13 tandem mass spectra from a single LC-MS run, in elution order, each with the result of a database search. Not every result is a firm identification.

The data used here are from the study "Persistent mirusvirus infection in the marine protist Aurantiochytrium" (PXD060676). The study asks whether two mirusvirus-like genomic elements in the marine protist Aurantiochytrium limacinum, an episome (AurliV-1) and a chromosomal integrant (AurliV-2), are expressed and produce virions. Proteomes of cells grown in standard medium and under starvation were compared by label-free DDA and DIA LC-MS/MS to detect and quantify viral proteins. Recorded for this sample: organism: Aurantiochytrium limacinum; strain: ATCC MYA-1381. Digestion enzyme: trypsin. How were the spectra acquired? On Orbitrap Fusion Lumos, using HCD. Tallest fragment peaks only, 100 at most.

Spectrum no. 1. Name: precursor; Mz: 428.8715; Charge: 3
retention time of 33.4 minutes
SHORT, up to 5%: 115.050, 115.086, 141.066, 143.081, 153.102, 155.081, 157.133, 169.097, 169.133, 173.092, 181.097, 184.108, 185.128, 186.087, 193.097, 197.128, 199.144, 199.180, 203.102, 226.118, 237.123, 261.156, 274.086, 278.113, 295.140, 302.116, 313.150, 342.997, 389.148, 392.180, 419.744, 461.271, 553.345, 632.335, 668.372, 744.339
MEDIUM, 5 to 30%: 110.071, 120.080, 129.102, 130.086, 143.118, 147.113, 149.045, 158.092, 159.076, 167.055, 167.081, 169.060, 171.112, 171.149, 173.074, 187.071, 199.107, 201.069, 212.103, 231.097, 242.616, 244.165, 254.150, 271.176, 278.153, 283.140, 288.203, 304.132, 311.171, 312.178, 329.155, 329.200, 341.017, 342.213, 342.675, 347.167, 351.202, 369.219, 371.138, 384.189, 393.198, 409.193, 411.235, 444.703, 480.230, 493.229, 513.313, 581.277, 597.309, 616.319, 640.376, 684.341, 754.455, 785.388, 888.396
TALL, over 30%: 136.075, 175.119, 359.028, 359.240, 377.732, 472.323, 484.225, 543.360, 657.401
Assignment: EGIPCTSIHGDR 99%
PTMs: none
Mass error: -0.1 ppm
Backbone bonds with an ion: 9 of 11
Measured neutral mass: 1283.593 Da
Stretches of unproven order: E1-G2, G10-D11
Assignments: [(110.071, "imm(H)"), (158.092, "y1-NH3"), (159.076, "a2"), (169.060, "b2-H2O"), (175.119, "y1"), (187.071, "b2"), (242.616, "y4^2"), (302.116, "internal PCT"), (329.155, "y3-H2O"), (342.675, "y6^2"), (347.167, "y3"), (384.189, "y7-H2O^2"), (389.148, "internal PCTS"), (393.198, "y7^2"), (444.703, "y8^2"), (484.225, "y4"), (493.229, "y9^2"), (597.309, "y5"), (684.341, "y6"), (785.388, "y7"), (888.396, "y8")]

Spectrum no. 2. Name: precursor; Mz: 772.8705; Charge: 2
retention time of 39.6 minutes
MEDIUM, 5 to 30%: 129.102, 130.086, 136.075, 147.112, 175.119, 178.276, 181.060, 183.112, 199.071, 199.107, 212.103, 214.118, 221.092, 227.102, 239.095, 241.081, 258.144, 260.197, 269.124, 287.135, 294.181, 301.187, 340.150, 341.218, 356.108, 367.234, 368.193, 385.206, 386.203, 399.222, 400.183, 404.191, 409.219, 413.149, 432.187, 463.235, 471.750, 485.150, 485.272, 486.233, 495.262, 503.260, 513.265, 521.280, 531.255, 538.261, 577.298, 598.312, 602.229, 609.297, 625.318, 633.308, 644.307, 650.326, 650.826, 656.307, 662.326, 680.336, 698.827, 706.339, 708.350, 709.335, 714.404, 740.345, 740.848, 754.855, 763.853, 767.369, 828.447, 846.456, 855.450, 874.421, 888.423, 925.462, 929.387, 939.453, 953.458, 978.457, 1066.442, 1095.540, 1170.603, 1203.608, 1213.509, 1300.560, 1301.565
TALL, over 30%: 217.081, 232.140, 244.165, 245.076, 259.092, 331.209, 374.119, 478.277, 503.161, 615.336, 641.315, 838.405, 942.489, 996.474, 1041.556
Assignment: DEEEVNNVHFVGR picked at isotope +1 90%
PTMs: none
Backbone bonds with an ion: 11 of 12
Measured neutral mass: 1543.726 Da (M+1 peak)
Stretches of unproven order: D1-E2
Assignments: [(175.119, "y1"), (214.118, "internal VN"), (217.081, "a2"), (232.140, "y2"), (241.081, "internal EE-H2O"), (245.076, "b2"), (259.092, "internal EE"), (331.209, "y3"), (356.108, "b3-H2O"), (374.119, "b3"), (463.235, "y8-NH3^2"), (471.750, "y8^2"), (478.277, "y4"), (485.150, "b4-H2O"), (503.161, "b4"), (521.280, "y9^2"), (598.312, "y5-NH3"), (602.229, "b5"), (615.336, "y5"), (641.315, "y11-H2O^2"), (650.326, "y11^2"), (650.826, "y11^2+i"), (706.339, "y12-NH3^2"), (714.404, "y6"), (763.853, "parent-NH3^2"), (828.447, "y7"), (925.462, "y8-NH3"), (929.387, "b8"), (942.489, "y8"), (1041.556, "y9"), (1066.442, "b9"), (1170.603, "y10"), (1213.509, "b10")]

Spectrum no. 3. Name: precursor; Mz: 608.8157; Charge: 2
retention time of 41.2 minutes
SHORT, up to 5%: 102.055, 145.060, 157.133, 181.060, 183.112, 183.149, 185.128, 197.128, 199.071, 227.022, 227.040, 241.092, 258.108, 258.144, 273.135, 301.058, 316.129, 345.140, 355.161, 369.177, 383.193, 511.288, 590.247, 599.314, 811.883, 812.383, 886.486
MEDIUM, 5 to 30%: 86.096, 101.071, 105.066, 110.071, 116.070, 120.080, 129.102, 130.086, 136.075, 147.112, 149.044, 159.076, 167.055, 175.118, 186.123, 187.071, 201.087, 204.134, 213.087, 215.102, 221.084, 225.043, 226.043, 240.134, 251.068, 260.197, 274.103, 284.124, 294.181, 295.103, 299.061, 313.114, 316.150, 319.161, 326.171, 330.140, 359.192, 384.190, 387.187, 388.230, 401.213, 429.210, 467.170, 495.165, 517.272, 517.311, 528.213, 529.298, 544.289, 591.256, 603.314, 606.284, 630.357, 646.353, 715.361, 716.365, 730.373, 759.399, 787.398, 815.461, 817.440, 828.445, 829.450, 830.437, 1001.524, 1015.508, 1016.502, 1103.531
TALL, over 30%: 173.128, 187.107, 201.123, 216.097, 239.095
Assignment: TVDALGEPIDGK picked at isotope +2 90%
PTMs: none
Backbone bonds with an ion: 8 of 11
Measured neutral mass: 1215.617 Da (M+2 peak)
Stretches of unproven order: T1-V2, G6-E7, P8-I9
Assignments: [(86.096, "imm(L/I)"), (102.055, "imm(E)"), (129.102, "y1-H2O"), (130.086, "y1-NH3"), (147.112, "y1"), (173.128, "a2"), (183.112, "b2-H2O"), (186.123, "y2-H2O"), (187.107, "y2-NH3"), (201.123, "b2"), (204.134, "y2"), (284.124, "internal GEP"), (316.150, "b3"), (319.161, "y3"), (326.171, "internal PID"), (359.192, "a4"), (369.177, "b4-H2O"), (383.193, "internal PIDG"), (387.187, "b4"), (511.288, "y5-H2O"), (529.298, "y5"), (715.361, "y7"), (716.365, "y7+i"), (828.445, "y8"), (829.450, "y8+i")]

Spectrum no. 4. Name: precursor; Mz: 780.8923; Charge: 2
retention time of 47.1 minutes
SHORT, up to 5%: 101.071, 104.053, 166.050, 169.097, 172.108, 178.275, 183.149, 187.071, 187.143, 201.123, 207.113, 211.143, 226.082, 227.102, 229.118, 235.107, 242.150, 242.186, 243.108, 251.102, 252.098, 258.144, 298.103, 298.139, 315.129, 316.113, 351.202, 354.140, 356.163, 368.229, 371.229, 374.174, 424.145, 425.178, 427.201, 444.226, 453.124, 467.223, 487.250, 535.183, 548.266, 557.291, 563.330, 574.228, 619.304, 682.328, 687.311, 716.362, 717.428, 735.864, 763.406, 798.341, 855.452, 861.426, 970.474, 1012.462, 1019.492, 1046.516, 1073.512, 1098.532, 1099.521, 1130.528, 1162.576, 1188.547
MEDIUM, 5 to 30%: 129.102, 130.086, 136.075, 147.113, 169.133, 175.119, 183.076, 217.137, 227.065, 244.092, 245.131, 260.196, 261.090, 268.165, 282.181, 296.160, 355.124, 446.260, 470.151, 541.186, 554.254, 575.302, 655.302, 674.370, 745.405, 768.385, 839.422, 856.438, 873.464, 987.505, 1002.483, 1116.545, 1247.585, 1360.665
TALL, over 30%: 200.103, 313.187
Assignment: AQLMENQAVEGELK picked at isotope +1 99%
PTMs: none
Backbone bonds with an ion: 11 of 13
Measured neutral mass: 1559.770 Da (M+1 peak)
Stretches of unproven order: A1-Q2, G11-E12
Assignments: [(101.071, "imm(Q)"), (104.053, "imm(M)"), (129.102, "y1-H2O"), (130.086, "y1-NH3"), (147.113, "y1"), (172.108, "a2"), (183.076, "b2-NH3"), (187.071, "internal EG"), (200.103, "b2"), (201.123, "internal VE-CO"), (217.137, "internal LM-CO"), (226.082, "internal EN-H2O"), (229.118, "internal VE"), (242.150, "internal QL"), (242.186, "y2-H2O"), (243.108, "internal NQ"), (244.092, "internal EN"), (245.131, "internal LM"), (260.196, "y2"), (261.090, "internal ME"), (296.160, "b3-NH3"), (298.103, "internal EGE-H2O"), (313.187, "b3"), (316.113, "internal EGE"), (356.163, "internal LME-H2O"), (371.229, "y3-H2O"), (374.174, "internal LME"), (427.201, "b4-NH3"), (444.226, "b4"), (446.260, "y4"), (557.291, "y5-H2O"), (575.302, "y5"), (674.370, "y6"), (687.311, "b6"), (735.864, "y13-H2O^2"), (745.405, "y7"), (798.341, "b7-NH3"), (855.452, "y8-H2O"), (856.438, "y8-NH3"), (873.464, "y8"), (970.474, "y9-NH3"), (987.505, "y9"), (1098.532, "y10-H2O"), (1099.521, "y10-NH3"), (1116.545, "y10"), (1247.585, "y11"), (1360.665, "y12")]

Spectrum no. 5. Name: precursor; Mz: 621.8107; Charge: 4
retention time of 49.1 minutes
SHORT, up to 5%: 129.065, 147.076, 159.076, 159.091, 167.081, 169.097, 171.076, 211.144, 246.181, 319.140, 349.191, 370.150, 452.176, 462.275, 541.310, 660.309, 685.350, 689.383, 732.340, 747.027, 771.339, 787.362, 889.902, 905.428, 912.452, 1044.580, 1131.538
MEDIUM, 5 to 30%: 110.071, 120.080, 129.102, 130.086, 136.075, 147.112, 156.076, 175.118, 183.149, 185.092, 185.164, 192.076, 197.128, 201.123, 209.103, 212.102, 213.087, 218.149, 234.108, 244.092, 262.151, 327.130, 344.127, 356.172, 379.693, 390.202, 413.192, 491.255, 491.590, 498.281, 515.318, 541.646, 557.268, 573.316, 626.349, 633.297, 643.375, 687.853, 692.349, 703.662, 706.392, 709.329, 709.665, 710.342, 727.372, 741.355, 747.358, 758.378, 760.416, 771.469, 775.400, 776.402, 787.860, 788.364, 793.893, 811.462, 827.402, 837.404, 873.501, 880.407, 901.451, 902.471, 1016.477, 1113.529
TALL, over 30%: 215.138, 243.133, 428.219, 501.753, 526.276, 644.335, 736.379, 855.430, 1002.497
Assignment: no peptide assigned
Measured neutral mass: 2483.214 Da

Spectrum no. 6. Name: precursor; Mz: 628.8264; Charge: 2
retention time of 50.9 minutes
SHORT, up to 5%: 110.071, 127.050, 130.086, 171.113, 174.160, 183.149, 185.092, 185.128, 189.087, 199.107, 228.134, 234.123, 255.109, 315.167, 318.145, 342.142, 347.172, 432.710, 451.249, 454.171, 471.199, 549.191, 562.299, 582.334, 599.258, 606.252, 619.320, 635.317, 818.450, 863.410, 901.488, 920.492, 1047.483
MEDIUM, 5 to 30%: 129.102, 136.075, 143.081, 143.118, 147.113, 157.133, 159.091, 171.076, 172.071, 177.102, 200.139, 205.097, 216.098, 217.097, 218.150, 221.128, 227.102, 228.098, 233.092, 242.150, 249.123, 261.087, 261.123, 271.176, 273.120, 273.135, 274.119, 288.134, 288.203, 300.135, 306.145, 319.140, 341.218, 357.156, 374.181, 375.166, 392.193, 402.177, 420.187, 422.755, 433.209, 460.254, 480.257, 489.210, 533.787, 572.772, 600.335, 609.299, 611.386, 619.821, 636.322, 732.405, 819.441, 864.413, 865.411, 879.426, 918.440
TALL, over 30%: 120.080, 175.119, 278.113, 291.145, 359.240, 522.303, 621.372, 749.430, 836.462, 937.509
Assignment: GGGFTSQVYAIR picked at isotope +1 99%
PTMs: none
Backbone bonds with an ion: 9 of 11
Measured neutral mass: 1255.638 Da (M+1 peak)
Stretches of unproven order: none
Assignments: [(120.080, "imm(F)"), (136.075, "imm(Y)"), (157.133, "internal AI-CO"), (171.076, "internal TS-H2O"), (172.071, "b3"), (175.119, "y1"), (177.102, "internal GF-CO"), (185.128, "internal AI"), (189.087, "internal TS"), (200.139, "internal QV-CO"), (205.097, "internal GF"), (216.098, "internal SQ"), (221.128, "internal FT-CO"), (228.134, "internal QV"), (249.123, "internal FT"), (271.176, "y2-NH3"), (288.134, "internal GFT-H2O"), (288.203, "y2"), (291.145, "a4"), (306.145, "internal GFT"), (315.167, "internal SQV"), (319.140, "b4"), (359.240, "y3"), (392.193, "a5"), (402.177, "b5-H2O"), (420.187, "b5"), (460.254, "y8-H2O^2"), (489.210, "b6-H2O"), (522.303, "y4"), (533.787, "y9-H2O^2"), (562.299, "y10-H2O^2"), (619.320, "parent-H2O^2"), (619.821, "parent-H2O^2+i"), (621.372, "y5"), (732.405, "y6-NH3"), (749.430, "y6"), (818.450, "y7-H2O"), (819.441, "y7-NH3"), (836.462, "y7"), (937.509, "y8")]

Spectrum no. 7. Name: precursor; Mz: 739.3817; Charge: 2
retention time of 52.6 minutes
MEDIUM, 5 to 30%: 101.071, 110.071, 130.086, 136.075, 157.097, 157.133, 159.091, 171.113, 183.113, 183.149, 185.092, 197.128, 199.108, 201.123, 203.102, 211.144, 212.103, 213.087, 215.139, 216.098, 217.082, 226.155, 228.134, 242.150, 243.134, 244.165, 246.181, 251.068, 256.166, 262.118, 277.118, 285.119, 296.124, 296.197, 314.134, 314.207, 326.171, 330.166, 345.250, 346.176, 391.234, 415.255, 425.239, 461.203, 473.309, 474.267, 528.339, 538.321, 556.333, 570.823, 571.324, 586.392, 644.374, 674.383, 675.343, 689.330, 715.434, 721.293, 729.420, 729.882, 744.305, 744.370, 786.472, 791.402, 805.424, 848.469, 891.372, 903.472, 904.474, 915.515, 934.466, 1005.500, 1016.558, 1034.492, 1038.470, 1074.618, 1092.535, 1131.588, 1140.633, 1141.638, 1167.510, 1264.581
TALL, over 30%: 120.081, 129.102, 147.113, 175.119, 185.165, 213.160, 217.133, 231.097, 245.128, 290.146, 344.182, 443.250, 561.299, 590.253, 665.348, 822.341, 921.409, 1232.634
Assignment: FPTDTEAEIQVVK picked at isotope +1 99%
PTMs: none
Backbone bonds with an ion: 12 of 12
Measured neutral mass: 1476.749 Da (M+1 peak)
Stretches of unproven order: none
Assignments: [(101.071, "imm(Q)"), (120.081, "imm(F)"), (129.102, "y1-H2O"), (130.086, "y1-NH3"), (147.113, "y1"), (217.133, "a2"), (245.128, "b2"), (246.181, "y2"), (296.124, "internal PTD-H2O"), (314.134, "internal PTD"), (345.250, "y3"), (346.176, "b3"), (461.203, "b4"), (473.309, "y4"), (586.392, "y5"), (665.348, "y12^2"), (715.434, "y6"), (729.882, "parent-H2O^2"), (786.472, "y7"), (891.372, "b8"), (915.515, "y8"), (1016.558, "y9"), (1131.588, "y10"), (1232.634, "y11")]

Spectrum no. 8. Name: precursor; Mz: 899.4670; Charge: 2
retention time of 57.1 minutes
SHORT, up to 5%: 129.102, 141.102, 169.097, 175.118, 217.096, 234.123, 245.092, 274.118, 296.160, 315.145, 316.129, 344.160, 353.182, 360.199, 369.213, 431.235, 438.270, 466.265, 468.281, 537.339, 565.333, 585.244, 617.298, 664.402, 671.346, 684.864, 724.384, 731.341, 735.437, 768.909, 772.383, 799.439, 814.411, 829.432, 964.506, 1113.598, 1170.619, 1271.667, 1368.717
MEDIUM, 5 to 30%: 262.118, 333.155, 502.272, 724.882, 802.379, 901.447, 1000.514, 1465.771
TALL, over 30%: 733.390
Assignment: unidentified
Measured neutral mass: 1796.919 Da

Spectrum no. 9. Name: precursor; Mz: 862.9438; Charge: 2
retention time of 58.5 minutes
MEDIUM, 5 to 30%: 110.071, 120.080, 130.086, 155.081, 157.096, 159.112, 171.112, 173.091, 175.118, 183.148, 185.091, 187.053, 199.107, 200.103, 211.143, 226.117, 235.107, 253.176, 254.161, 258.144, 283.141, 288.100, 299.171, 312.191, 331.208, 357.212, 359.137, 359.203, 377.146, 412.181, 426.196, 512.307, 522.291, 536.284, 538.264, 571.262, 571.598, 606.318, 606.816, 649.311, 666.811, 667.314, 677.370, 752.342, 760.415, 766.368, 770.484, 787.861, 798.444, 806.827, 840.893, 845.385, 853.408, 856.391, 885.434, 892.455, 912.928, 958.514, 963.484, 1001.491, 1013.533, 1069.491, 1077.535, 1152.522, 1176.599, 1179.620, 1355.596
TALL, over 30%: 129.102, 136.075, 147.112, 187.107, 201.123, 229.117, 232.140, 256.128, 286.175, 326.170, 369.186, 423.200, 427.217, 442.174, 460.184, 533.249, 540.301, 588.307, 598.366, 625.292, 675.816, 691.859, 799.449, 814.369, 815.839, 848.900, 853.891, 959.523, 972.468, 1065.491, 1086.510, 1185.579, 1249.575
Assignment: SVVAQYNADQLITM[Oxidation]R 80%
Measured neutral mass: 1723.873 Da
Assignments: [(136.075, "imm(Y)"), (159.112, "a2"), (175.118, "y1"), (187.107, "b2"), (286.175, "b3"), (357.212, "b4"), (359.203, "y3-CH4SO"), (423.200, "y3"), (536.284, "y4"), (892.455, "y7"), (963.484, "y8"), (1013.533, "y9-CH4SO"), (1077.535, "y9"), (1176.599, "y10-CH4SO")]

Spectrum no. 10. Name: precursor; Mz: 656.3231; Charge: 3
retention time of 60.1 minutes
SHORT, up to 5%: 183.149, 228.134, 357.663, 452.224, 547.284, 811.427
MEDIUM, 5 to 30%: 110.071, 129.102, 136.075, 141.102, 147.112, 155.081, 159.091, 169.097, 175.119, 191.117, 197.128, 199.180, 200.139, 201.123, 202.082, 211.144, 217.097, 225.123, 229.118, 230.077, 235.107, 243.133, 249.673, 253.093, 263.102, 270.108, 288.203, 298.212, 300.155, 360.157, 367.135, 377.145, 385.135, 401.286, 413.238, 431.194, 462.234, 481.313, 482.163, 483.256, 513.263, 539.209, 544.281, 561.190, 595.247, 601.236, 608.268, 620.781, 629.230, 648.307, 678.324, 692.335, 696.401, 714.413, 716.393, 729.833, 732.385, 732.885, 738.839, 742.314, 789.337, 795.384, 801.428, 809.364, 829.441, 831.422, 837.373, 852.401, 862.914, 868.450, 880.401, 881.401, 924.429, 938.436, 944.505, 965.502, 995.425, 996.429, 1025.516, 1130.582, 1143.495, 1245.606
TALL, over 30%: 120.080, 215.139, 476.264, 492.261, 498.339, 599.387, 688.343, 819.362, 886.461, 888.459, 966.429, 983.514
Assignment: ELLDNHDFPGDDTPIVR[Methyl] 40%
Measured neutral mass: 1965.947 Da
Assignments: [(110.071, "imm(H)"), (120.080, "imm(F)"), (155.081, "internal PG"), (183.149, "internal PI-CO"), (201.123, "internal LD-CO"), (202.082, "internal DN-CO"), (211.144, "internal PI"), (215.139, "a2"), (225.123, "b2-H2O"), (229.118, "internal LD"), (230.077, "internal DN"), (235.107, "internal DF-CO"), (243.133, "b2"), (249.673, "y4^2"), (253.093, "internal HD"), (263.102, "internal DF"), (270.108, "internal PGD"), (288.203, "y2"), (360.157, "internal DFP"), (367.135, "internal DNH"), (385.135, "internal PGDD"), (401.286, "y3"), (481.313, "y4-NH3"), (482.163, "internal DNHD"), (483.256, "y9-H2O^2"), (492.261, "y9^2"), (498.339, "y4"), (599.387, "y5"), (696.401, "y6-H2O"), (714.413, "y6"), (811.427, "y7-H2O"), (819.362, "b7-H2O"), (829.441, "y7"), (837.373, "b7"), (862.914, "y15^2"), (868.450, "y8-H2O"), (881.401, "b16-NH3^2"), (886.461, "y8"), (965.502, "y9-H2O"), (966.429, "b8-H2O"), (983.514, "y9"), (1130.582, "y10"), (1245.606, "y11")]

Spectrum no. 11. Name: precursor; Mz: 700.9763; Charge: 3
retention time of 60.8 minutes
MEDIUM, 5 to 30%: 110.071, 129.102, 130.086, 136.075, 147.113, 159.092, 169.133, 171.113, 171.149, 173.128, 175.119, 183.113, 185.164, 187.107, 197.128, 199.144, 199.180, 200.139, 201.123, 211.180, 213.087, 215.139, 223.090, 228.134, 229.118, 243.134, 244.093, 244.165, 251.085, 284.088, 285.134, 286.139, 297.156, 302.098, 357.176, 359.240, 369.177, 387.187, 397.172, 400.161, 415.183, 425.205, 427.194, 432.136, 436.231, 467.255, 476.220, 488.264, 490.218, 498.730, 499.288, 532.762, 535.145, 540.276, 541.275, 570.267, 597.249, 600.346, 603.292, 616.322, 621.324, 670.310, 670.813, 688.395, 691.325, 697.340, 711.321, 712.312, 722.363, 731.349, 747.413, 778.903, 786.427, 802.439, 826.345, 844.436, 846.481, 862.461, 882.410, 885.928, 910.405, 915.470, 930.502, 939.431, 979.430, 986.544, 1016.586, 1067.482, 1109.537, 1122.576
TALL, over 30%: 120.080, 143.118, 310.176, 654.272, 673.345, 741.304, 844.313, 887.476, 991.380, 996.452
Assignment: GIDFHPSQNLFCSGGDDYK picked at isotope +1 99%
PTMs: none
Backbone bonds with an ion: 13 of 18
Measured neutral mass: 2099.907 Da (M+1 peak)
Stretches of unproven order: G1-I2, F4-H5, P6-Q8, G15-D16
Assignments: [(110.071, "imm(H)"), (120.080, "imm(F)"), (129.102, "y1-H2O"), (130.086, "y1-NH3"), (136.075, "imm(Y)"), (143.118, "a2"), (147.113, "y1"), (171.113, "b2"), (200.139, "internal NL-CO"), (201.123, "internal ID-CO"), (223.090, "internal FC-CO"), (228.134, "internal NL"), (229.118, "internal ID"), (251.085, "internal FC"), (285.134, "internal FH"), (286.139, "b3"), (310.176, "y2"), (400.161, "internal DFH"), (425.205, "y3"), (427.194, "internal PSQN"), (490.218, "b9-NH3^2"), (498.730, "b9^2"), (540.276, "internal PSQNL"), (541.275, "internal PSQNL+i"), (570.267, "b5"), (597.249, "y5"), (654.272, "y6"), (741.304, "y7"), (844.313, "y8"), (882.410, "b8"), (979.430, "b9-NH3"), (991.380, "y9"), (996.452, "b9"), (1109.537, "b10")]

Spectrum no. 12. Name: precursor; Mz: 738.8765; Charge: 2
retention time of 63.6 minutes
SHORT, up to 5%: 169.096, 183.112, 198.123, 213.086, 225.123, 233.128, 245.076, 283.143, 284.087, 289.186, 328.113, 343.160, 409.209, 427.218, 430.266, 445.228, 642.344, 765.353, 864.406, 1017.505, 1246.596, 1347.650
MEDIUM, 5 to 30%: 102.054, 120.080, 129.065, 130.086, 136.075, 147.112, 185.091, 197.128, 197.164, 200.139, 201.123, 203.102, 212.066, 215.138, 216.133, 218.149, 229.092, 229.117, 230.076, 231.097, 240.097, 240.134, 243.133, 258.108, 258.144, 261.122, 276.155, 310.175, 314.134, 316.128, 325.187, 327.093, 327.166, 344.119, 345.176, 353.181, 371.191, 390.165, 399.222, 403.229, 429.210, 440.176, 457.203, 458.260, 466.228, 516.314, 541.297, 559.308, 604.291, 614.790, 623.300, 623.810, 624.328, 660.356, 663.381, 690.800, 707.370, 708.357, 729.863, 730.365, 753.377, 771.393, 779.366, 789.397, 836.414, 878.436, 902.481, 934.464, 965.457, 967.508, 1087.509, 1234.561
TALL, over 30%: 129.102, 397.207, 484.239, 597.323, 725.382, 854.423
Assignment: KIGDEYFSFIEK picked at isotope +1 85%
PTMs: none
Backbone bonds with an ion: 5 of 11
Measured neutral mass: 1475.738 Da (M+1 peak)
Stretches of unproven order: G3-F9
Assignments: [(102.054, "imm(E)"), (120.080, "imm(F)"), (129.102, "y1-H2O"), (130.086, "y1-NH3"), (136.075, "imm(Y)"), (147.112, "y1"), (258.144, "y2-H2O"), (276.155, "y2"), (397.207, "b4-NH3"), (729.863, "parent-NH3^2"), (730.365, "parent-NH3^2+i"), (753.377, "y6-NH3"), (1087.509, "b9"), (1234.561, "y10"), (1347.650, "y11")]

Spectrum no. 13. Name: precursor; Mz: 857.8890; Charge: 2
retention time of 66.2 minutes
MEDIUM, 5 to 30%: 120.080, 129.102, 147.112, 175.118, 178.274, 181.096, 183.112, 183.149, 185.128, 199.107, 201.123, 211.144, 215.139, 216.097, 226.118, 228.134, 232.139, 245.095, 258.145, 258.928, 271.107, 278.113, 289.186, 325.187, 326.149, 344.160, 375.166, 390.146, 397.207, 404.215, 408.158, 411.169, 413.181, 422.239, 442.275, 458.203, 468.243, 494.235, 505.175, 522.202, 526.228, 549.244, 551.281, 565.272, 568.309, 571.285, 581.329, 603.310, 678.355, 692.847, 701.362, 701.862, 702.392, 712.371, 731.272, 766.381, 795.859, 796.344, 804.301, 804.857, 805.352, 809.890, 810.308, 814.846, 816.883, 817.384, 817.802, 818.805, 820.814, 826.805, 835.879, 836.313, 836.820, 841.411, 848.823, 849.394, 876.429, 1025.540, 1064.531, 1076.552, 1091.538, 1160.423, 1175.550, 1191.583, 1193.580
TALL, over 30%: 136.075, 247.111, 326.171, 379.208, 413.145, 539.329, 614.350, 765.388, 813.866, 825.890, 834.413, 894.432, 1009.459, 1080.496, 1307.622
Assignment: unidentified
Measured neutral mass: 1713.763 Da